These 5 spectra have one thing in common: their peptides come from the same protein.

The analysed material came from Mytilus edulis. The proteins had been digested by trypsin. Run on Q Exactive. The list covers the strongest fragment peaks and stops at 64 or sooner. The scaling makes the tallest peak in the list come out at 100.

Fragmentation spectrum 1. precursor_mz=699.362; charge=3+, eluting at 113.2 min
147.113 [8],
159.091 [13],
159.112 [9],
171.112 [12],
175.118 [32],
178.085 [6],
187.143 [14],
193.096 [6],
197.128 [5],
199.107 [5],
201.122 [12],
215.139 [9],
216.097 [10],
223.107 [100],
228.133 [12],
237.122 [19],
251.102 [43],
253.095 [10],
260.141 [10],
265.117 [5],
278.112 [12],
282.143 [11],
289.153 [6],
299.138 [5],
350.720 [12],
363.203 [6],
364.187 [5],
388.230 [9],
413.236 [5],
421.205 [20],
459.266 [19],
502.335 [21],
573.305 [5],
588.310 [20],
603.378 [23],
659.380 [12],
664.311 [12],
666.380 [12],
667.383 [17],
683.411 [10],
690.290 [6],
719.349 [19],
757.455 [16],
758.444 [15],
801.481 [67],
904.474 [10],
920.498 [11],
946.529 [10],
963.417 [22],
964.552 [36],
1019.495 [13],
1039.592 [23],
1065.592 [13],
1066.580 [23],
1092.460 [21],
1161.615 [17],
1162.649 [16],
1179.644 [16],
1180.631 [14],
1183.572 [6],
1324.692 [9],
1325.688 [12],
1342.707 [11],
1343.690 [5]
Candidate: SYIGIGYYNTYTPTTILR (almost certain, 99%)
Marked peaks: y1 = 175.118, y4 = 502.335, y5 = 603.378, y6^2 = 350.720, y7 = 801.481, y8 = 964.552, y9 = 1065.592, y10 = 1179.644, y11 = 1342.707, b2 = 251.102, b3 = 364.187, b4 = 421.205, y6-NH3 = 683.411, y8-H2O = 946.529, y10-H2O = 1161.615, y11-H2O = 1324.692, y11-NH3 = 1325.688, b6-H2O = 573.305, a2 = 223.107, IG internal = 171.112, TI-CO internal = 187.143, TI-H2O internal = 197.128, TP internal = 199.107, TI internal = 215.139, NT internal = 216.097, GIG internal = 228.133, TY-CO internal = 237.122, TY internal = 265.117, YN internal = 278.112, PTTI internal = 413.236

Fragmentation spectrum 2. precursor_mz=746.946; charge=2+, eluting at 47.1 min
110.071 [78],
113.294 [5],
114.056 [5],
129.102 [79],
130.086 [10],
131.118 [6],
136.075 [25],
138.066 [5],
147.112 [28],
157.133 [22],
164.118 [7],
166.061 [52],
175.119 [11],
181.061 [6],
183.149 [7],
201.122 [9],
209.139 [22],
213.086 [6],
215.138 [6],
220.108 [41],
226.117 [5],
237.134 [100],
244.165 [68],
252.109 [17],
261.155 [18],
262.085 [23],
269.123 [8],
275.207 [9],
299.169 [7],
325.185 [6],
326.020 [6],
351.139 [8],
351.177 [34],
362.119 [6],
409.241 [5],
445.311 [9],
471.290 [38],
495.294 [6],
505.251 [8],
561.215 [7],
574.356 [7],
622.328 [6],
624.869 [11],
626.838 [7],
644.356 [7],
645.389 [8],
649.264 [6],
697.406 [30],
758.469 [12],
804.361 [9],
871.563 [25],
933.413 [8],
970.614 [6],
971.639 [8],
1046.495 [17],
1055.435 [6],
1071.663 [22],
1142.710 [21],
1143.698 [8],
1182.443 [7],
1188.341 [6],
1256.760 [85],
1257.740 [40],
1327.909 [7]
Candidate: VHNATVILAEGLKK (almost certain, 99%)
Marked peaks: y1 = 147.112, y2 = 275.207, y4 = 445.311, y5 = 574.356, y6 = 645.389, y7 = 758.469, y8 = 871.563, y9 = 970.614, y10 = 1071.663, y11 = 1142.710, y12 = 1256.760, y13^2 = 697.406, b2 = 237.134, b3 = 351.177, b6 = 622.328, y1-H2O = 129.102, y1-NH3 = 130.086, b5-H2O = 505.251, a2 = 209.139, TV internal = 201.122, HN internal = 252.109, imm H = 110.071

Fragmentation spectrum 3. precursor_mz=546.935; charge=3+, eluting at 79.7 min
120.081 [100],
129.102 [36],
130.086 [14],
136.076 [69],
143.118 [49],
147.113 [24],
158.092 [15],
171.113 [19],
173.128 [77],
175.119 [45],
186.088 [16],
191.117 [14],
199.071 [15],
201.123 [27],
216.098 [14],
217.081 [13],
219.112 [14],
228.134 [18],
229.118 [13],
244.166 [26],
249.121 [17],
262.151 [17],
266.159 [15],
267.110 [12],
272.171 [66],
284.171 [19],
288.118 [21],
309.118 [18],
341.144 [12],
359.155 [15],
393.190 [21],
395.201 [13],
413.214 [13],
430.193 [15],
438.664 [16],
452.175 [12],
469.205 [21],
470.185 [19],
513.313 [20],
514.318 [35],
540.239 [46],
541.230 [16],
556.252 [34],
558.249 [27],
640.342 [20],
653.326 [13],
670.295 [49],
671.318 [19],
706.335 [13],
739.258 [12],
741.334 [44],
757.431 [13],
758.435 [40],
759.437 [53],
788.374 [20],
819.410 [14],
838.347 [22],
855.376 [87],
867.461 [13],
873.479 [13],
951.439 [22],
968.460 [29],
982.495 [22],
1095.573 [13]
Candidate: QASEAAILNANYMSR (almost certain, 99%)
Marked peaks: y1 = 175.119, y2 = 262.151, y3 = 393.190, y4 = 556.252, y5 = 670.295, y6 = 741.334, y7 = 855.376, y8 = 968.460, b6 = 558.249, y1-NH3 = 158.092, y7-NH3 = 838.347, y8-NH3 = 951.439, b5-H2O = 469.205, b5-NH3 = 470.185, b6-H2O = 540.239, b6-NH3 = 541.230, b7-H2O = 653.326, ASE internal = 288.118, ASEA internal = 359.155, LNAN internal = 413.214, imm Y = 136.076

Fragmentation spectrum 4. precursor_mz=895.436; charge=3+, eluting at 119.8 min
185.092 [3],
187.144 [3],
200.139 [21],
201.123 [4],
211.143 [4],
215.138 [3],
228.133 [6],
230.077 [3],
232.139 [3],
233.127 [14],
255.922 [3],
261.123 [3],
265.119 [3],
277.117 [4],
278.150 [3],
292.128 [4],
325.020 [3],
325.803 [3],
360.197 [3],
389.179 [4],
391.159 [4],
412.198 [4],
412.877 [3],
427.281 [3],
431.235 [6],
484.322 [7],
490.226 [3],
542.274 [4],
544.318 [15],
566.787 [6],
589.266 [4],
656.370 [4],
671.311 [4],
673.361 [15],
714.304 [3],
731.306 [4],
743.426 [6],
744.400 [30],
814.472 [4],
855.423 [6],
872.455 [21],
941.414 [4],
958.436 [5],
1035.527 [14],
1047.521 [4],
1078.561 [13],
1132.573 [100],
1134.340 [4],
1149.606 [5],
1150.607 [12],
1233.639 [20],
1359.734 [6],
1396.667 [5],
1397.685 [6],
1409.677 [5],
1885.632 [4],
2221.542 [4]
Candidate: NIFENPGWTTQYTPYQAELAQGR (highly likely, 90%)
Marked peaks: y2 = 232.139, y3 = 360.197, y4 = 431.235, y5 = 544.318, y6 = 673.361, y7 = 744.400, y8 = 872.455, y9 = 1035.527, y10 = 1132.573, y10^2 = 566.787, y12 = 1396.667, b2 = 228.133, b8 = 958.436, y8-NH3 = 855.423, b8-NH3 = 941.414, a2 = 200.139, PY-CO internal = 233.127, PY internal = 261.123, YT internal = 265.119, FE internal = 277.117, QY internal = 292.128, WTT internal = 389.179, FEN internal = 391.159, QYTP internal = 490.226, PGWTTQ internal = 671.311

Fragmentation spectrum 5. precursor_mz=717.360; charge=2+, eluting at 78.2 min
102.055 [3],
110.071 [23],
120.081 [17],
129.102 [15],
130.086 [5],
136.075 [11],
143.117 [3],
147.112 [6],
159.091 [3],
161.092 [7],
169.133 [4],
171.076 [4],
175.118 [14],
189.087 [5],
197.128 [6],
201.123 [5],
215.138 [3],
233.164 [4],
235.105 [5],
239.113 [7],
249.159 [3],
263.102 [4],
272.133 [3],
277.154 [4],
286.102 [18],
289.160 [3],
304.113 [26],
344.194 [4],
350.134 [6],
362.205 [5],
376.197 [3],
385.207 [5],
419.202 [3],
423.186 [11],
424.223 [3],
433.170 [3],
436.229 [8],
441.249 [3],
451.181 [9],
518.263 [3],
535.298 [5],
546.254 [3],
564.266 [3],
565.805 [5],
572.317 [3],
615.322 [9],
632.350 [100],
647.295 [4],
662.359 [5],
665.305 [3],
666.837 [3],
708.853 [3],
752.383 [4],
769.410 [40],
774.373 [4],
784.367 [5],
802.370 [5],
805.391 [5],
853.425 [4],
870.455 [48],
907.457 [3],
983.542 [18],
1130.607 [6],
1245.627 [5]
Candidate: TSDFLTHPVFNR (almost certain, 99%)
Marked peaks: y1 = 175.118, y2 = 289.160, y3 = 436.229, y4 = 535.298, y5 = 632.350, y6 = 769.410, y6^2 = 385.207, y7 = 870.455, y8 = 983.542, y9 = 1130.607, y9^2 = 565.805, y10 = 1245.627, y11^2 = 666.837, b2 = 189.087, b3 = 304.113, b4 = 451.181, b5 = 564.266, b7 = 802.370, y2-NH3 = 272.133, y3-NH3 = 419.202, y5-NH3 = 615.322, y6-NH3 = 752.383, y7-NH3 = 853.425, b2-H2O = 171.076, b3-H2O = 286.102, b4-H2O = 433.170, b5-H2O = 546.254, b6-H2O = 647.295, b7-H2O = 784.367, a2 = 161.092, a4 = 423.186, a7 = 774.373, p-NH3^2 = 708.853, PV-CO internal = 169.133, PV internal = 197.128, LT internal = 215.138, DF-CO internal = 235.105, TH internal = 239.113, DF internal = 263.102, PVF internal = 344.194, SDF internal = 350.134, FLT internal = 362.205, imm H = 110.071, imm F = 120.081

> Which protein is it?
Glycine cleavage system P protein (MEDL_18607, A0A8S3R8L1).

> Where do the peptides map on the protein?
SYIGIGYYNTYTPTTILR (114-131), NIFENPGWTTQYTPYQAELAQGR (132-154), VHNATVILAEGLKK (393-406), TSDFLTHPVFNR (499-510), QASEAAILNANYMSR (813-827).

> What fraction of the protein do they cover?
82 of 973 residues; coverage 8%.